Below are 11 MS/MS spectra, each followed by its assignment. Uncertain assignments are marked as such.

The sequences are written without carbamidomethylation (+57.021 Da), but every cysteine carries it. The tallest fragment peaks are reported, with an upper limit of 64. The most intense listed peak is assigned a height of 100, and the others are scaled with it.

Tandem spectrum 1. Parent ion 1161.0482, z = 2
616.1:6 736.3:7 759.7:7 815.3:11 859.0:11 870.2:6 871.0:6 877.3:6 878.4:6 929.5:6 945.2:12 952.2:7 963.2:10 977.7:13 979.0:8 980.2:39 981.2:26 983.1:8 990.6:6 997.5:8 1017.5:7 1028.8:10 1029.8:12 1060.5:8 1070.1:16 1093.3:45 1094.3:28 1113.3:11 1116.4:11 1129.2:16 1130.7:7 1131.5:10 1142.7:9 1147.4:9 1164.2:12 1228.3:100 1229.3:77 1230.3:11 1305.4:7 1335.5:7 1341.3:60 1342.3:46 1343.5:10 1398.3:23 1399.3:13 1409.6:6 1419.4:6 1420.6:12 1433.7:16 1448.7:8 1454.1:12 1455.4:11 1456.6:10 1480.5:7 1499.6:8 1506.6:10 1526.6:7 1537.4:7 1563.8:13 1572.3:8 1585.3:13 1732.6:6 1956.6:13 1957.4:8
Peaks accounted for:
815.3 y7
1131.5 y11
1228.3 y12 +P
1341.3 y13 +L
1585.3 y15 +MI
1732.6 y16 +F
736.3 b6
980.2 b8 +MI
1093.3 b9 +L
1419.4 b13
1506.6 b14 +S
1956.6 b18
1113.3 y11-H2O
963.2 b8-NH3
952.2 a8
981.2 b8 M+1
1094.3 b9 M+1
1229.3 y12 M+1
1342.3 y13 M+1
Peptide call: LAM[+15.9949]QEFMILPTGASSFSEAM[+15.9949]K
Probability correct: 0.90

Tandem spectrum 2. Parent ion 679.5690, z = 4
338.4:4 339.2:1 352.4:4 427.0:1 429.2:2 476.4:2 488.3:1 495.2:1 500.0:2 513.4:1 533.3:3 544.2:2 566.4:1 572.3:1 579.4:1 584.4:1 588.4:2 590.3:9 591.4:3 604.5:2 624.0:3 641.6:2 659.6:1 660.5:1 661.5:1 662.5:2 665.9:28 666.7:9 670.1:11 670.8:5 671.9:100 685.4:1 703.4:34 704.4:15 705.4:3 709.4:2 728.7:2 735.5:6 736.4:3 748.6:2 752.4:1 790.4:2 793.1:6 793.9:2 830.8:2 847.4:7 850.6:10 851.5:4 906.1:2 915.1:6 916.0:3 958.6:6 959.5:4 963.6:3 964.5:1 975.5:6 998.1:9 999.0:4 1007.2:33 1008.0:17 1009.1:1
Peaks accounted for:
544.2 y6
670.1 y14++
735.5 y15++ +M
793.1 y16++ +D
850.6 y17++ +D
915.1 y18++ +E
958.6 y19++ +S
1007.2 y20++ +P
671.9 y20+++
533.3 b6
590.3 b7 +G
703.4 b8 +L
352.4 b8++
624.0 b13++
998.1 y20-H2O++
665.9 y20-H2O+++
591.4 b7 M+1
704.4 b8 M+1
Peptide call: AHGPAVGLPSEDDMGNSEVGHNALGAGR
Probability correct: 0.99

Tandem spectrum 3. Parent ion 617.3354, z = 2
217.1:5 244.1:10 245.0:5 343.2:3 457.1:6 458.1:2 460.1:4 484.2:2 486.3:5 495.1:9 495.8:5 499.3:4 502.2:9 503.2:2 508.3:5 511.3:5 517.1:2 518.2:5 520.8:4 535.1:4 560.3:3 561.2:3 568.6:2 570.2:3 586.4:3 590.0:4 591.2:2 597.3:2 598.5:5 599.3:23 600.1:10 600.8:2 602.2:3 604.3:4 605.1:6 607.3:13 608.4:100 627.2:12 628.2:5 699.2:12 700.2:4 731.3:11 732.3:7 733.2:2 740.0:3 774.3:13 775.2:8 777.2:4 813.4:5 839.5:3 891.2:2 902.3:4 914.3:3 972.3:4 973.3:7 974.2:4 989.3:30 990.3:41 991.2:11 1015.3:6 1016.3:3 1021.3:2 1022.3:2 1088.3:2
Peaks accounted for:
244.1 y2 +PK
343.2 y3 +V
457.1 y4 +N
570.2 y5 +I
627.2 y6 +G
774.3 y7 +F
902.3 y8 +Q
989.3 y9 +S
495.1 y9++
460.1 b4
607.3 b5 +F
777.2 b7 +GI
891.2 b8 +N
990.3 b9 +V
590.0 b5-NH3
973.3 b9-NH3
217.1 a2
608.4 precursor-H2O++
458.1 y4 M+1
628.2 y6 M+1
775.2 y7 M+1
974.2 b9-NH3 M+1
991.2 b9 M+1
Peptide call: LMSQFGINVPK
Probability correct: 0.99

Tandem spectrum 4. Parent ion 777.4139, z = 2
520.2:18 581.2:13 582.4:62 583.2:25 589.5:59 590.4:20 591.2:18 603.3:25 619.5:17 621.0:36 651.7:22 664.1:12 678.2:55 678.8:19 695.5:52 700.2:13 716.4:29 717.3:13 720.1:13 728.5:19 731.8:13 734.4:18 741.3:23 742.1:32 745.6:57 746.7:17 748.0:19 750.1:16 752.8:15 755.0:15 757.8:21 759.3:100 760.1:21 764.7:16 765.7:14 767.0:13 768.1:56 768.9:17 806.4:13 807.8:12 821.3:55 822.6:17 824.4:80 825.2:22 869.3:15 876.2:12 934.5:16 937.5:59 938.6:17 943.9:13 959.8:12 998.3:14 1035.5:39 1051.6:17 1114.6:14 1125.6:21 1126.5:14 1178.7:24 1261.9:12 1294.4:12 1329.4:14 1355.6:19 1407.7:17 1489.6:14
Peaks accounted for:
582.4 y6
695.5 y7 +I
824.4 y8 +E
937.5 y9 +I
1125.6 y11 +ST
621.0 y12++ +D
1355.6 y13 +D
678.2 y13++
1407.7 b14
806.4 y8-H2O
768.1 precursor-H2O++
583.2 y6 M+1
825.2 y8 M+1
938.6 y9 M+1
1126.5 y11 M+1
Peptide call: VVDDSTIEIGGHAIK
Probability correct: 0.99

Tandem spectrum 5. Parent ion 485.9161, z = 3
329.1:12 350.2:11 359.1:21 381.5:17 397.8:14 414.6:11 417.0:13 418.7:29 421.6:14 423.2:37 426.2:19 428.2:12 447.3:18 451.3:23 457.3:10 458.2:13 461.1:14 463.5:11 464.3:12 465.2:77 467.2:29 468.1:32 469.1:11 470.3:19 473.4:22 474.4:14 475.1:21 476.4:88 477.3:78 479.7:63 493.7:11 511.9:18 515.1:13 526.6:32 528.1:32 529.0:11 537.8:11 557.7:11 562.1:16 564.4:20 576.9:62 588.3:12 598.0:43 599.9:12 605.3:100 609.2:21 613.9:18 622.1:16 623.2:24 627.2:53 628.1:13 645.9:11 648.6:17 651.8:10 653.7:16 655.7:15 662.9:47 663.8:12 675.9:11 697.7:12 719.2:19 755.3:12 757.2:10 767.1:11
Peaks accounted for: -
Peptide call: no peptide assigned

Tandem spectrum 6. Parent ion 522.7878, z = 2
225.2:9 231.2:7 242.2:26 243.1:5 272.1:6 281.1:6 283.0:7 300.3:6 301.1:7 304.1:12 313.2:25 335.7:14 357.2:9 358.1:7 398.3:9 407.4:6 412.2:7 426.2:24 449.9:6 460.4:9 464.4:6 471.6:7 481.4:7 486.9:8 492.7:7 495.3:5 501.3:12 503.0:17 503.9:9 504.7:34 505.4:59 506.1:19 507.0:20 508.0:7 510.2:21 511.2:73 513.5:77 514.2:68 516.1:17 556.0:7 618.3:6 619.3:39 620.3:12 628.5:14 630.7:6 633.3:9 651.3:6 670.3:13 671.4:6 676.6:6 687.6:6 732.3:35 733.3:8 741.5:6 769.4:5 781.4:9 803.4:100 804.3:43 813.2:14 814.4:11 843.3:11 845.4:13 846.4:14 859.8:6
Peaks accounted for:
304.1 y2 +ER
619.3 y5 +VSE
732.3 y6 +I
803.4 y7 +A
242.2 b2 +LQ
313.2 b3 +A
426.2 b4 +I
741.5 b7 +VSE
513.5 precursor-H2O++
620.3 y5 M+1
733.3 y6 M+1
804.3 y7 M+1
Peptide call: LQAIVSEER
Probability correct: 0.50
Close rivals: anything else [0.50]

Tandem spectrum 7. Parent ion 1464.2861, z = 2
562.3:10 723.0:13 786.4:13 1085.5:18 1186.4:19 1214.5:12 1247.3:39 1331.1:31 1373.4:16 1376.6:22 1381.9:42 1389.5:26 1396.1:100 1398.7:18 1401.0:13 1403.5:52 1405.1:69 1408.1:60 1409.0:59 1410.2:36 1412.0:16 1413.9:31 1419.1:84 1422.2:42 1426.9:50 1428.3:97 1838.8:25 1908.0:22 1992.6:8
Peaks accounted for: -
Peptide call: none found

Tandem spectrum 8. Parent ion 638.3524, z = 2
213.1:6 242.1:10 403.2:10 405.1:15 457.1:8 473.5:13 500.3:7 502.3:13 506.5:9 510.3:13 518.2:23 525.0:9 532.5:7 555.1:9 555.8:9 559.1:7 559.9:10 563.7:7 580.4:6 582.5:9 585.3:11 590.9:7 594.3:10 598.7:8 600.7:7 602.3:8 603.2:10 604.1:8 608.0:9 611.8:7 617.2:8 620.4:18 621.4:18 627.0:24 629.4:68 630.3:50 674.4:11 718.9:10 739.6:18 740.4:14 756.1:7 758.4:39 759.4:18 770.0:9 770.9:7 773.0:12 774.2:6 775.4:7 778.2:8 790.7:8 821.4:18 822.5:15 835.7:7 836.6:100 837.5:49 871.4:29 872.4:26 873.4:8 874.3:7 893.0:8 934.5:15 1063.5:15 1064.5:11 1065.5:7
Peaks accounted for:
403.2 y3 +LDR
502.3 y4 +V
603.2 y5 +T
674.4 y6 +A
821.4 y7 +M[+15.9949]
934.5 y8 +I
1063.5 y9 +E
532.5 y9++
213.1 b2 +IV
602.3 b5 +EIM[+15.9949]
873.4 b8 +ATV
629.4 precursor-H2O++
1064.5 y9 M+1
Peptide call: IVEIM[+15.9949]ATVLDR
Probability correct: 0.95

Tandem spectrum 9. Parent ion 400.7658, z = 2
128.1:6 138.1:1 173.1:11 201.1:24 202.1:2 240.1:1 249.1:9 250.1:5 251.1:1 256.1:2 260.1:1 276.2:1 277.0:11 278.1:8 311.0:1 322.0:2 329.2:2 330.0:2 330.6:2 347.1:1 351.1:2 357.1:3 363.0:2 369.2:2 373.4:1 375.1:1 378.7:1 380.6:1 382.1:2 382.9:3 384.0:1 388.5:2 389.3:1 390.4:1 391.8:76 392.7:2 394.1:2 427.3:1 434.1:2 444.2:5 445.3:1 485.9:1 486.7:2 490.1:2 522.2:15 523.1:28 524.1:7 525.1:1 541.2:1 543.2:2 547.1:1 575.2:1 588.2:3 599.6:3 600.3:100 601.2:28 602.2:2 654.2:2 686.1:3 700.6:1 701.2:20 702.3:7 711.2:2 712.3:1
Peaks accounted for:
444.2 y4
600.3 y6 +GV
701.2 y7 +T
351.1 y7++
201.1 b2 +VT
357.1 b4 +GV
523.1 b6-H2O
173.1 a2
391.8 precursor-H2O++
445.3 y4 M+1
524.1 b6-H2O M+1
601.2 y6 M+1
702.3 y7 M+1
Peptide call: VTGVAILK
Probability correct: 0.95

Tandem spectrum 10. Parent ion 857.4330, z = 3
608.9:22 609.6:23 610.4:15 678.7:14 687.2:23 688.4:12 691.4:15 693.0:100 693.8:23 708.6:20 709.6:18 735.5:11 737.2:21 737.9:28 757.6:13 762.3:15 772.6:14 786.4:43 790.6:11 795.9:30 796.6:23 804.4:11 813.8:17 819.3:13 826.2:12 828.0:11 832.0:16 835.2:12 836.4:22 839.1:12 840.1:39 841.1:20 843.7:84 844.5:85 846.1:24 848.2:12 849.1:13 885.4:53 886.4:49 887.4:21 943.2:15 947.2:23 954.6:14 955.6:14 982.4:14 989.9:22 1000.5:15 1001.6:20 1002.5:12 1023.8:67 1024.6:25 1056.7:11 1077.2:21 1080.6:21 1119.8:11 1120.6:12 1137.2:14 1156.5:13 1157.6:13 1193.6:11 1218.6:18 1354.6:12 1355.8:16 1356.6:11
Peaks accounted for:
687.2 y5
885.4 y7 +PT
1000.5 y8 +D
1156.5 y10 +GV
1354.6 y12 +PT
839.1 y15++ +AHN
954.6 y17++ +AC
795.9 y21+++
608.9 b11++
786.4 b15++
843.7 b16++ +D
1119.8 b21++
688.4 y5 M+1
Peptide call: SVILLHACAHNPTGVDPTPEQWK
Probability correct: 0.90

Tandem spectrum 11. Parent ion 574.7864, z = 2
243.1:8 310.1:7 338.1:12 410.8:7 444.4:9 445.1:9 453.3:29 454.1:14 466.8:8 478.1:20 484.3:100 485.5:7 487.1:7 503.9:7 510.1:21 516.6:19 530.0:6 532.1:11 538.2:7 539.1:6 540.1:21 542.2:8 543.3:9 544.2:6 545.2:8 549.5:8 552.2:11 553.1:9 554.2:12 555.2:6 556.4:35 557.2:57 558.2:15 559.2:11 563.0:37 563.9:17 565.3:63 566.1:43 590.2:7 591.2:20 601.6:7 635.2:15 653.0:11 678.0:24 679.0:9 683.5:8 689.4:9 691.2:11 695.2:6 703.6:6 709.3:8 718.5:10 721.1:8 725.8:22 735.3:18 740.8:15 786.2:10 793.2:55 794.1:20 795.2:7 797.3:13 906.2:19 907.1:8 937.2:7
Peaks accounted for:
478.1 y4
591.2 y5 +L
793.2 y7 +DS
906.2 y8 +I
510.1 y9++ +L
243.1 b2 +EL
786.2 b7
338.1 b3-H2O
540.1 b5-H2O
565.3 precursor-H2O++
794.1 y7 M+1
907.1 y8 M+1
Peptide call: ELIDSLDDTK
Probability correct: 0.90

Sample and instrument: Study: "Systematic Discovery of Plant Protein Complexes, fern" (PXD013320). This sample is of Ceratopteris richardii origin. Proteins were subjected to digestion with trypsin. Instrument: Orbitrap Fusion. Fragments were measured at unit resolution, so match them within 0.5 m/z.